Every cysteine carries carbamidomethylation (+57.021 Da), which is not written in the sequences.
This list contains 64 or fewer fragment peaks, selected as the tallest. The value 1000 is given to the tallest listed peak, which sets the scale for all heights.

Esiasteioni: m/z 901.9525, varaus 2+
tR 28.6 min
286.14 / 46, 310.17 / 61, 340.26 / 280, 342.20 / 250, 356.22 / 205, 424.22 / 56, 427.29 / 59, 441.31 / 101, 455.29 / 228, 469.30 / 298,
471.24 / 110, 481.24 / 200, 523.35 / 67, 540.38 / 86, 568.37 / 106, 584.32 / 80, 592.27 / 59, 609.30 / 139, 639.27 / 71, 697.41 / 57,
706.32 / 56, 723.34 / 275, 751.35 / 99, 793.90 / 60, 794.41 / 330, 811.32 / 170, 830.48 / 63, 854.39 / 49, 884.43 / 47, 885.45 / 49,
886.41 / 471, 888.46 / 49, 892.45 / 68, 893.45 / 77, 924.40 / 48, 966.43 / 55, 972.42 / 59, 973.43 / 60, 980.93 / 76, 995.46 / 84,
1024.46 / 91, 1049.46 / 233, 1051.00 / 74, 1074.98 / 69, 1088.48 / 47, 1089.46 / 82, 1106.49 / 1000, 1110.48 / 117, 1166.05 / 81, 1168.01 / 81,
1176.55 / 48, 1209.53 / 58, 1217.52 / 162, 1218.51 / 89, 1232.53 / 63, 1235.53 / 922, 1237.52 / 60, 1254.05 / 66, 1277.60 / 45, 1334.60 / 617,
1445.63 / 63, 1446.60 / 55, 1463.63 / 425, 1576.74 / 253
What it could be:
- LLLEVEGYYNQGNYK, 0.99
Modified residues: none; Formula: C83H123N19O26; Calculated monoisotopic mass: 1801.8887 Da; Precursor error: +1.0 ppm; Matched intensity: 74%; From protein: FHA domain protein (MXAN_1361, Q1DCK5); Residues: 476-490; Organism: Myxococcus xanthus; Precursor neutral mass: 1801.890 Da
Peak labels: 286.14 internal VEG, 310.17 y2, 340.26 b3, 342.20 internal LEV, 356.22 internal LLE, 424.22 y3, 441.31 a4, 455.29 internal LLEV, 469.30 b4, 471.24 internal LEVE, 481.24 y4, 540.38 a5, 568.37 b5, 592.27 y5-NH3, 609.30 y5, 697.41 b6, 706.32 y6-NH3, 723.34 y6, 886.41 y7, 893.45 precursor-NH3²⁺, 1049.46 y8, 1089.46 y9-NH3, 1106.49 y9, 1217.52 y10-H2O, 1218.51 y10-NH3, 1235.53 y10, 1334.60 y11, 1445.63 y12-H2O, 1446.60 y12-NH3, 1463.63 y12, 1576.74 y13
Apparently also in the isolation window: ELEDATSPMSHADLVDALGDEGYDR, 3+, precursor 902.73. Ions: 639.27 y5, 811.32 y7, 924.40 y8, 1209.53 y11

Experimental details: Origin (species): Myxococcus xanthus DK 1622. The proteins were cleaved with trypsin. For these measurements the instrument was Orbitrap Exploris 480 and fragmentation was done by HCD.